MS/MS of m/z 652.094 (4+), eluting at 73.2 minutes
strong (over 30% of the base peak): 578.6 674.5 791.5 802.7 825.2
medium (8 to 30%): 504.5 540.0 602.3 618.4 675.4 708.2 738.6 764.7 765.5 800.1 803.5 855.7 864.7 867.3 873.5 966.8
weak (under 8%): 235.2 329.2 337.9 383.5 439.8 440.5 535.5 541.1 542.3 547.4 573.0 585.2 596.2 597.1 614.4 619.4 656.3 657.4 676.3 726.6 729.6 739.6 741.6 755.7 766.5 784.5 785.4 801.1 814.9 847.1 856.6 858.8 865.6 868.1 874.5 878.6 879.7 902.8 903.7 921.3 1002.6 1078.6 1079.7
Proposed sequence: [iTRAQ8plex]-ELAFLEALRQQEAQPRGETD
Conf.: very high, 99%
Modifications: an iTRAQ 8-plex tag on the N-terminus; Formula: C105[13C]7H181N32[15N]O38; Calculated monoisotopic mass: 2604.3450 Da; Matched intensity: 66%; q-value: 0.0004; Order not shown by the fragments: E1-L2, R9-Q10, A13-Q14, P15-E18
Fragment matches:
- y2, 235.2
- y6, 674.5
- y8, 873.5
- y9, 1002.6
- y12^2+, 708.2
- y13^2+, 764.7
- y14^2+, 800.1
- y15^2+, 864.7
- b2, 547.4
- b3, 618.4
- b4, 765.5
- b5, 878.6
- b7, 1078.6
- b7^2+, 540.0
- b10^2+, 738.6
- b11^2+, 802.7
- b12^2+, 867.3
- b14^2+, 966.8
- b19^3+, 825.2
- y6-18, 656.3
- y7-18, 784.5
- y7-17, 785.4
- y15-18^2+, 855.7
- b3 isotope, 619.4
- y6 isotope, 675.4
- b4 isotope, 766.5
- y8 isotope, 874.5
- b5 isotope, 879.7
- b7 isotope, 1079.7

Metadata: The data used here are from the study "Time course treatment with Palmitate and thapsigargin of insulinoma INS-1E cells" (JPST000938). The origin of the sample is Rattus rattus. Recorded for this sample: material: INS-1E insulinoma cells; strain: INS-1E. The peptides result from digestion with trypsin. Recorded with CID fragmentation (instrument: LTQ Orbitrap Velos). MS2 resolution: low (0.5 m/z tolerance).